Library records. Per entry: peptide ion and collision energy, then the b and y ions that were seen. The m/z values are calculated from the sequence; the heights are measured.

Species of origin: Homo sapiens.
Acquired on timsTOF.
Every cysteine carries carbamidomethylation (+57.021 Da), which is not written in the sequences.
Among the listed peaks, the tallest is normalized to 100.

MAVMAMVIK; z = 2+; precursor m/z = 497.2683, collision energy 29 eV
(302.15 94) b3|(433.19 48) b4|(504.23 62) b5|(561.34 29) y5|(692.38 100) y6
(791.45 71) y7|(862.49 96) y8

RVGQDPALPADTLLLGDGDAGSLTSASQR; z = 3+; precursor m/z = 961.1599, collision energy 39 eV
(303.18 100) y2|(390.21 44) y3|(419.23 66) b8^2+|(461.25 88) y4|(548.28 45) y5
(556.28 55) b5|(611.31 66) b12^2+|(649.33 48) y6|(661.30 68) y14^2+|(667.86 70) b13^2+
(717.84 46) y15^2+|(724.37 43) b7|(724.40 52) b14^2+|(762.41 17) y7|(774.39 31) y16^2+
(780.94 90) b15^2+|(809.45 66) b16^2+|(837.46 69) b8|(849.44 20) y8|(906.46 34) y9
(952.99 74) b19^2+|(977.50 32) y10|(988.51 69) b20^2+|(1005.55 66) b10|(1023.01 67) y21^2+
(1060.53 57) b22^2+|(1092.53 58) y11|(1117.08 47) b23^2+|(1149.55 36) y12|(1264.58 44) y13
(1321.60 36) y14|(1434.68 31) y15|(1547.77 34) y16|(1560.87 7) b15

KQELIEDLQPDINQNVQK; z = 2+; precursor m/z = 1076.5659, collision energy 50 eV
(257.16 62) b2|(374.24 74) y3|(488.28 100) y4|(499.29 62) b4|(612.37 25) b5
(616.34 39) y5|(741.41 9) b6|(843.47 46) y7|(856.44 7) b7|(969.53 49) b8
(1055.55 39) y9|(1097.58 22) b9|(1183.61 18) y10|(1309.66 7) b11|(1536.79 28) b13
(1540.76 31) y13

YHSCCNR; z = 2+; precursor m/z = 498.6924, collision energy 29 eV
(301.13 47) b2|(388.16 22) b3|(449.19 4) y3|(609.22 59) y4|(696.26 100) y5
(822.27 19) b6|(833.31 21) y6

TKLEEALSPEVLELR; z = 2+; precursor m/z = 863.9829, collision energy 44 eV
(343.23 38) b3|(530.33 66) y4|(601.32 55) b5|(629.40 73) y5|(672.36 21) b6
(758.44 38) y6|(785.44 100) b7|(855.49 17) y7|(872.47 18) b8|(942.53 38) y8
(1055.61 27) y9|(1126.65 35) y10|(1255.69 50) y11|(1310.72 7) b12|(1384.73 17) y12
(1497.82 7) y13

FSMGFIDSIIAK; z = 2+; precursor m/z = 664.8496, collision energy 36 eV
(235.11 32) b2|(331.23 22) y3|(423.17 16) b4|(444.32 53) y4|(531.35 35) y5
(570.24 17) b5|(646.38 44) y6|(759.46 100) y7|(906.53 14) y8|(963.55 59) y9
(1094.59 15) y10|(1181.62 26) y11|(1182.59 21) b11

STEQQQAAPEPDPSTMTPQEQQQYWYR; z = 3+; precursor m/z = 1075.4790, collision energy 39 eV
(338.18 31) y2|(524.26 23) y3|(574.25 32) b5|(687.32 49) y4|(702.31 55) b6
(713.33 100) y10^2+|(763.85 60) y11^2+|(773.34 49) b7|(815.38 25) y5|(829.38 61) y12^2+
(844.38 42) b8|(923.41 51) y14^2+|(971.94 64) y15^2+|(1070.47 28) b10|(1071.50 29) y7
(1077.98 65) y17^2+|(1142.50 50) y18^2+|(1191.03 34) y19^2+|(1200.54 19) y8|(1226.55 31) y20^2+
(1262.07 16) y21^2+|(1282.55 40) b12|(1326.10 53) y22^2+|(1425.65 13) y10